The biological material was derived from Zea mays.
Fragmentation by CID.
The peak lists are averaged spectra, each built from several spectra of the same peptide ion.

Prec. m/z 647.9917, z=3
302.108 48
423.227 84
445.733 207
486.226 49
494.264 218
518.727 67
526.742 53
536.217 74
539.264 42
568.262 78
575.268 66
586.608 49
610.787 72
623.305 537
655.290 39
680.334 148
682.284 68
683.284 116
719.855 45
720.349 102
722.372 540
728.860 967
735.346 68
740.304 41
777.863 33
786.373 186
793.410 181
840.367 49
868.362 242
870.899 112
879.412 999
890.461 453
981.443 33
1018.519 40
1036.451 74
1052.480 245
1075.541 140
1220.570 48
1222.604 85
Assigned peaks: y3 at 423.227 | y4 at 494.264 | y5 at 623.305 | y6 at 722.372 | y7 at 793.410 | y8 at 890.461 | y8^2 at 445.733 | y9 at 1018.519 | y10 at 1075.541 | y11 at 1222.604 | y12^2 at 680.334 | y13^2 at 728.860 | y14^2 at 786.373 | y15^2 at 879.412 | y15^3 at 586.608 | b4 at 486.226 | b9 at 1052.480 | b9^2 at 526.742 | b10^2 at 575.268 | b11 at 1220.570 | b11^2 at 610.787 | y13-H2O^2 at 719.855 | y14-NH3^2 at 777.863 | y15-NH3^2 at 870.899 | int(WD) at 302.108 | int(WDPH) at 536.217
Ranking:
#1 AIWDPHFGQPAVEAFTR (prob. 99%)
Mods: none
Formula: C91H128N24O24